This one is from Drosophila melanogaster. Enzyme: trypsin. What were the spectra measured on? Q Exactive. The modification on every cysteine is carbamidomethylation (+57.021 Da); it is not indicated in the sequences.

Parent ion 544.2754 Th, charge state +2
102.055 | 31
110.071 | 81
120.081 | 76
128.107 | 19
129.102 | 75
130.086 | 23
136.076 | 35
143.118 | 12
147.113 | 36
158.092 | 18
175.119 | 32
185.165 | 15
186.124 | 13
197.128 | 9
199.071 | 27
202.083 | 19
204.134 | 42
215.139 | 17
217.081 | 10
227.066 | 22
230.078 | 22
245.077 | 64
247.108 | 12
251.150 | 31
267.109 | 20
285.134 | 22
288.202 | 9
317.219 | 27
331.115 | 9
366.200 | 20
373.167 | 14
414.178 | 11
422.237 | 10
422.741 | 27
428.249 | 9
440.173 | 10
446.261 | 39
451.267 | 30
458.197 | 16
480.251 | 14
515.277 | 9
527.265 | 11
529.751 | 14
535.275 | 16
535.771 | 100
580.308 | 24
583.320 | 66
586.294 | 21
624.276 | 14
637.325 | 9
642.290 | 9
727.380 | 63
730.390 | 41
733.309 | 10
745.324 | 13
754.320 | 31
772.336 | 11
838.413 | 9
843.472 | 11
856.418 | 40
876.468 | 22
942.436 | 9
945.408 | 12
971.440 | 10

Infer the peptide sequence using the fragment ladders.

With m/z 544.2754 and charge 2+, the precursor has a neutral mass of 1086.536 Da.

y fragments, read from the C-terminus, starting with one water and one proton (19.018):
y1 147.113: +128.095 = K
y2 204.134: +57.021 = G
y3 317.219: +113.085 = L/I
y4 446.261: +129.042 = E
y5 583.320: +137.059 = H
y6 730.390: +147.070 = F
y7 843.472: +113.082 = L/I
Delta (MH+ - last y): 244.07 = a gap that may be D + E, or M(+15.99) + P (this step gives no order)

b series, N-terminal end first, starting from the mass of a proton (1.007):
b2 245.077: +244.070 = a gap that may be D + E, or M(+15.99) + P (this step gives no order)
b? 642.290: +397.213 = a gap (residues unknown)

These singly charged ions give only part of the sequence: <gap 244.070>LFHELGK. Leu and Ile weigh the same, so both are written L.

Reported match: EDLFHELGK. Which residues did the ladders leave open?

ED accounts for the 244.070 gap (calc. 244.070).
Its calculated mass is 1086.535 Da, and the precursor gives 1086.536.

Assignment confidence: 0.99
Fragment annotation: {"110.071": "immonium H", "120.081": "immonium F", "129.102": "y(1)-H2O", "583.320": "y(5)", "245.077": "b(2)", "204.134": "y(2)", "730.390": "y(6)", "446.261": "y(4)", "147.113": "y(1)", "102.055": "a(1)", "317.219": "y(3)", "130.086": "y(1)-NH3", "227.066": "b(2)-H2O", "285.134": "int FH", "267.109": "int HE", "535.275": "p-H2O 2+", "624.276": "b(5)-H2O", "186.124": "y(2)-H2O", "527.265": "int LFHE", "843.472": "y(7)", "414.178": "int FHE", "217.081": "a(2)", "422.237": "y(7) 2+", "428.249": "y(4)-H2O", "642.290": "b(5)"}